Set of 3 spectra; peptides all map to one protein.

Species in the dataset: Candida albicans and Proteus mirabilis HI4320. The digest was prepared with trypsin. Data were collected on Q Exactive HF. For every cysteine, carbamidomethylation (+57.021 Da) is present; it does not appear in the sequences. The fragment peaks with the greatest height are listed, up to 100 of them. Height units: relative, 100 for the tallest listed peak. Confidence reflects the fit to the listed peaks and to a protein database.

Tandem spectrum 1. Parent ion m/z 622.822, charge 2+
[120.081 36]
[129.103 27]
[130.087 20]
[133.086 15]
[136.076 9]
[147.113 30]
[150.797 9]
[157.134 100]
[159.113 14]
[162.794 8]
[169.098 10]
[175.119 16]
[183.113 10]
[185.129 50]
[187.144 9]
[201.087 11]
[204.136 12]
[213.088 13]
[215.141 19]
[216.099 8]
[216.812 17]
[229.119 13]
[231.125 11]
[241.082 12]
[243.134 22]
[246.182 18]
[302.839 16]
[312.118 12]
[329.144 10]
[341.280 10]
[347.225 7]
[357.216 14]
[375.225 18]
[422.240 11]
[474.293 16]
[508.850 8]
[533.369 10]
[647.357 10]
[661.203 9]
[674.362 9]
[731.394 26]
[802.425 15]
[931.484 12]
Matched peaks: a2 (157.134) | b2 (185.129) | y1 (147.113) | y1-H2O (129.103) | y7 (731.394) | internal-LE (243.134) | y1-NH3 (130.087) | internal-LE-CO (215.141) | y2 (246.182) | y3 (375.225) | y4 (474.293) | y8 (802.425) | y3-H2O (357.216) | internal-EV (229.119) | internal-EA (201.087) | internal-EAGA (329.144)
Sequence: ALEEAGAEVEVK, 0.99

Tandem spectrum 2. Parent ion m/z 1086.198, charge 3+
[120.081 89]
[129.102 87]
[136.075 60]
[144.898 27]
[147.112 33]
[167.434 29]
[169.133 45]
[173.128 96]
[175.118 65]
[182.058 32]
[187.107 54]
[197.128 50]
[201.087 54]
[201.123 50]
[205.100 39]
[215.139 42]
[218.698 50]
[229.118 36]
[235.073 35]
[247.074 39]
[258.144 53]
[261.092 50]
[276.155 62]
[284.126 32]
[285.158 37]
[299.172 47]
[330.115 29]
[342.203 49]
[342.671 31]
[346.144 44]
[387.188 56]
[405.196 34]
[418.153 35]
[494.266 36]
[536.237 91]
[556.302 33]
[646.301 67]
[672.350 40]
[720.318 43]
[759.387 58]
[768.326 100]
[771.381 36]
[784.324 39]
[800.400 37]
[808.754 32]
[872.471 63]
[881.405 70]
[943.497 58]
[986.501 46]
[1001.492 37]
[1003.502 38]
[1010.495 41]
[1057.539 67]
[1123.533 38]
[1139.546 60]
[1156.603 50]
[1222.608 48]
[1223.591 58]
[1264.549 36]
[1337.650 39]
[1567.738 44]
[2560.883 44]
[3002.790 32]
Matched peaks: y6 (768.326) | a2 (173.128) | y4 (536.237) | y1-H2O (129.102) | y7 (881.405) | b6 (646.301) | b10 (1057.539) | b8 (872.471) | y2 (276.155) | b7 (759.387) | y3-H2O (387.188) | y2-H2O (258.144) | b2 (201.123) | b11 (1156.603) | internal-DIL (342.203) | y10 (1222.608) | internal-LNA (299.172) | b9 (986.501) | internal-VMD (346.144) | y13 (1567.738) | y9 (1123.533) | y3 (405.196) | y1 (147.112)
Sequence: SISKDDILNAVAEM(ox)SVMDVVELITMMEEK, 0.95

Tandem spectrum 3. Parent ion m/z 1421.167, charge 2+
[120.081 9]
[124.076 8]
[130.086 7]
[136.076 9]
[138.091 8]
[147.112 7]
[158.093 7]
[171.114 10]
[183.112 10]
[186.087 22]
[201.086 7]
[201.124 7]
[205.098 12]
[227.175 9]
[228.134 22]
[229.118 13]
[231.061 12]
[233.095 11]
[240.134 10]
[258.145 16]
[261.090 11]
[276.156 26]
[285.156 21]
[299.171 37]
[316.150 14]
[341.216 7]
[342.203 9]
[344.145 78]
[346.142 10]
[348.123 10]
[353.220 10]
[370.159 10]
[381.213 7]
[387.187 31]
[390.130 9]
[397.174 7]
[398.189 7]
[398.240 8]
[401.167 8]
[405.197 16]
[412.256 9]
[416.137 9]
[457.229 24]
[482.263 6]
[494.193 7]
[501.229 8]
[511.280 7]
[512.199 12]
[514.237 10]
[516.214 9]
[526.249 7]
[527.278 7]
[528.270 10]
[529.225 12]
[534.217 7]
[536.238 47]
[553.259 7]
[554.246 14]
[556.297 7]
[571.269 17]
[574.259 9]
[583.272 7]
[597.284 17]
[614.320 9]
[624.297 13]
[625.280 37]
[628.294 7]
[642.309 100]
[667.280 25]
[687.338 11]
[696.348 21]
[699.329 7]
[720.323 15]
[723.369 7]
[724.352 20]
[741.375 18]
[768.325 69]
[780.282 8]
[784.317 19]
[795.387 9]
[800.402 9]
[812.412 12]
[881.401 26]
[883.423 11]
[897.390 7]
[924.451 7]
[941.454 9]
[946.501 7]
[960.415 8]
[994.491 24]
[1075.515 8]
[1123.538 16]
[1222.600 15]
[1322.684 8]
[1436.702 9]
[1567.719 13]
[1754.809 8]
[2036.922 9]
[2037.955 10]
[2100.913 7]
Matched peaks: b6 (642.309) | b3 (344.145) | y6 (768.325) | y4 (536.238) | internal-LNA (299.171) | b6-NH3 (625.280) | y3-H2O (387.187) | y7 (881.401) | y2 (276.156) | y5 (667.280) | y8 (994.491) | b4 (457.229) | internal-LN (228.134) | internal-NA (186.087) | internal-NAV (285.156) | b7-NH3 (724.352) | b7 (741.375) | b5 (571.269) | y2-H2O (258.145) | y9 (1123.538) | y3 (405.197) | y10 (1222.600) | a3 (316.150) | b5-NH3 (554.246) | internal-DI (229.118) | b6-H2O (624.297) | y13 (1567.719) | b2 (231.061) | b8 (812.412) | internal-TM (233.095) | internal-ME (261.090) | internal-AEM(ox) (348.123) | internal-VMD (346.142) | internal-AV (171.114) | internal-DIL (342.203) | internal-IL (227.175) | internal-MEE (390.130) | internal-ILNA (412.256) | b9 (941.454) | y12 (1436.702) | b8-NH3 (795.387) | internal-LNAV (398.240) | internal-NA-CO (158.093) | y1 (147.112) | y1-NH3 (130.086) | internal-DI-CO (201.124) | b7-H2O (723.369) | internal-ILN (341.216) | internal-AE (201.086) | b5-H2O (553.259)
Sequence: DDILNAVAEM(ox)SVMDVVELITMMEEK, 0.90; else DDILNAVAEMSVM(ox)DVVELITMMEEK, 0.10

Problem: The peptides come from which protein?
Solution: Large ribosomal subunit protein bL12 (rplL, B4EYV0, Proteus mirabilis).

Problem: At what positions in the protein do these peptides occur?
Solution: SISKDDILNAVAEMSVMDVVELITMMEEK (2-30), DDILNAVAEMSVMDVVELITMMEEK (6-30), ALEEAGAEVEVK (110-121).

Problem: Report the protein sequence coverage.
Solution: 41 of 121 residues (34%).